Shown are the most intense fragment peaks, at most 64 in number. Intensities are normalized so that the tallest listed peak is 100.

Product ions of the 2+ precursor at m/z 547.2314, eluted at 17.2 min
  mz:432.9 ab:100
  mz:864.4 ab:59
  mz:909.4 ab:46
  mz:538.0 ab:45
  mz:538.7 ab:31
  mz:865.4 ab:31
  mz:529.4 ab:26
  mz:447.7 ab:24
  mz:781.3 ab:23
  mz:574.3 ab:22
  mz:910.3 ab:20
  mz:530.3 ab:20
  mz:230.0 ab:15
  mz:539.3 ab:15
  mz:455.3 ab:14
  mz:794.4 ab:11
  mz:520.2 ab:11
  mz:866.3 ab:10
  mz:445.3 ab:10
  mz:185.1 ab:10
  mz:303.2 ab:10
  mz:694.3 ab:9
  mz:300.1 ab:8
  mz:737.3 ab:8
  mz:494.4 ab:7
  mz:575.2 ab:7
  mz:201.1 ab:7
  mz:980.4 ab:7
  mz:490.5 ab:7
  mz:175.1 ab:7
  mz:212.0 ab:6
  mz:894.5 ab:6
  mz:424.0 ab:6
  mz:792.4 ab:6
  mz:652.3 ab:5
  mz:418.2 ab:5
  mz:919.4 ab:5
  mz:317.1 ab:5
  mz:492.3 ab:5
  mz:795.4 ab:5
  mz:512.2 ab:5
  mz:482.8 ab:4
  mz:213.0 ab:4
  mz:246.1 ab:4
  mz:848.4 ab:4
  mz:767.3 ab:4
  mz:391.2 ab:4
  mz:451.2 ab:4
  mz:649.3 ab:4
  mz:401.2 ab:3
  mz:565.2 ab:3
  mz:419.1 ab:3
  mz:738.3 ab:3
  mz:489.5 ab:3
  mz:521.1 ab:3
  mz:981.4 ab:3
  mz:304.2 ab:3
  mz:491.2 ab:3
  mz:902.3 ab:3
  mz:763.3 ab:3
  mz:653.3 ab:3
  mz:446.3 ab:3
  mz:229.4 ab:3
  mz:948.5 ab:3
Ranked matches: {"DNPDSNFER": "confident, 99%"}
Modifications: none; Molecular formula: C44H64N14O19; Bonds covered: 6 of 8; From protein: Integrin alpha-8 (Itga8, A2ARA8); Precursor neutral mass: 1092.448 Da; Order taken from the database: D1-N2, F7-E8
Ions assigned:
m/z 175.1: y1
m/z 212.0: b2-18
m/z 230.0: b2
m/z 432.9: y7^2
m/z 451.2: y3
m/z 512.2: b5-17
m/z 538.0: parent-18^2
m/z 565.2: y4
m/z 652.3: y5
m/z 653.3: y5+i
m/z 767.3: y6
m/z 864.4: y7
m/z 865.4: y7+i
m/z 902.3: b8-17
m/z 919.4: b8

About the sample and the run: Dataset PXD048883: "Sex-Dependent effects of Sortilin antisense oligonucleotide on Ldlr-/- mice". The material is from Mus musculus. Sample details: material: aortic arch; genotype: Ldlr knockout; medium: high-fat diet; time: 15 weeks of treatment; treatment: control antisense oligonucleotide (ASO-CT). The peptides result from digestion with trypsin. These are CID spectra acquired on Orbitrap Fusion Lumos. The fragment scans are low resolution (about ±0.5 m/z).